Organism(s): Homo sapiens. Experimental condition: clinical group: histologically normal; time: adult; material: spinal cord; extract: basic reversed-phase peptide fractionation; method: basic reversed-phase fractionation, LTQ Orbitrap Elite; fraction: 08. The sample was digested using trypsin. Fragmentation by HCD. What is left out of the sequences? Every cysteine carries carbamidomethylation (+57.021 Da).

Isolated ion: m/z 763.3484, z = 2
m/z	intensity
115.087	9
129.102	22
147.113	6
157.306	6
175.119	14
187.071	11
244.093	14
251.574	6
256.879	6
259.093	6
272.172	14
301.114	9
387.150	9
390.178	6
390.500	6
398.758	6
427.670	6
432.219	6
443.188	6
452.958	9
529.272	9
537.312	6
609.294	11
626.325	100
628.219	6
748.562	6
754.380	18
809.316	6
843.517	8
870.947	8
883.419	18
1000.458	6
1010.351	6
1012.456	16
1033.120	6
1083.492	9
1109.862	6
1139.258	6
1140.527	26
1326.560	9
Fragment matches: 115.087: a1 | 175.119: y1 | 187.071: int(GE) | 244.093: int(GGE) | 259.093: int(EE) | 301.114: int(GGEG) | 387.150: int(EEQ) | 432.219: y4 | 443.188: b5 | 529.272: y5 | 609.294: y6-NH3 | 626.325: y6 | 754.380: y7 | 883.419: y8 | 1012.456: y9 | 1083.492: y10 | 1140.527: y11
Possible peptides:
* (+43.01)-VGGEGAEEQPPGAER 0.99
Modified residues: carbamylation on the N-terminus
Molecular formula: C61H96N20O26
Error: +1.2 ppm
Share of listed intensity explained: 63%
Backbone bonds with an ion: 9 of 14
Protein: Periaxin (PRX, Q9BXM0)
Order taken from the database: V1-E4, G12-E14